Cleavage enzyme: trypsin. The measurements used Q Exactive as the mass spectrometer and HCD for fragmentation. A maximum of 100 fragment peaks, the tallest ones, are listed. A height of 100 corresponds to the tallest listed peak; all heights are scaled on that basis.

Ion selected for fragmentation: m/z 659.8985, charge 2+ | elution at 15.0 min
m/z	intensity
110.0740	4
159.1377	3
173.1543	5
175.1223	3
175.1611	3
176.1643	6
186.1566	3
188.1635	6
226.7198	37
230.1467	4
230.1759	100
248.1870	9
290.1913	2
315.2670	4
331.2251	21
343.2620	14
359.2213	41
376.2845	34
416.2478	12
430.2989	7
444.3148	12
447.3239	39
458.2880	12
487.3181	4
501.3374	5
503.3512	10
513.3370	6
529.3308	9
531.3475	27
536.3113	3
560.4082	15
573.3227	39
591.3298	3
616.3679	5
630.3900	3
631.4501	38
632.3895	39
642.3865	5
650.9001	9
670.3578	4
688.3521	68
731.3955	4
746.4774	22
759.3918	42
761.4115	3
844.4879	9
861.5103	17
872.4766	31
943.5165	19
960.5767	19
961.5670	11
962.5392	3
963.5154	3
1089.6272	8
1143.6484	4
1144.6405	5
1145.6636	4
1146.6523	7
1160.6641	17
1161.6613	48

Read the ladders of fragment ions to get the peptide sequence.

Converting the precursor at m/z 659.8985 (2+) to neutral mass gives 1317.782 Da.

y series | from C-terminus | start H2O + H+ (19.018):
y1 376.2845: +357.2667 = K(+229.16)
y2 447.3239: +71.0394 = A
y3 560.4082: +113.0843 = L/I
y4 631.4501: +71.0419 = A
y5 746.4774: +115.0273 = D
y6 861.5103: +115.0329 = D
y7 960.5767: +99.0664 = V
The last y ion falls 358.21 short of MH+, which corresponds to E with the terminal +229.16

The b series is read from the N-terminus and starts from a proton (1.007):
b1 359.2213: +358.2140 = E with the terminal +229.16
b2 458.2880: +99.0667 = V
b3 573.3227: +115.0347 = D
b4 688.3521: +115.0294 = D
b5 759.3918: +71.0397 = A
b6 872.4766: +113.0848 = L/I
b7 943.5165: +71.0399 = A
Taking water and the last b ion from MH+ leaves 357.26 = K(+229.16)

matched_peptide = [TMT6plex]-EVDDAIAK[TMT6plex]; calculated_mass = 1317.755 Da. The mass differences alone cannot distinguish L from I.

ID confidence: confident
Fragment annotation:
376.2845	y1
447.3239	y2
560.4082	y3
631.4501	y4
746.4774	y5
861.5103	y6
960.5767	y7
359.2213	b1
458.2880	b2
573.3227	b3
688.3521	b4
759.3918	b5
872.4766	b6
943.5165	b7
844.4879	y6-NH3
331.2251	a1
430.2989	a2
731.3955	a5
650.9001	precursor-H2O++
230.1759	whole tag
961.5670	y7 iso1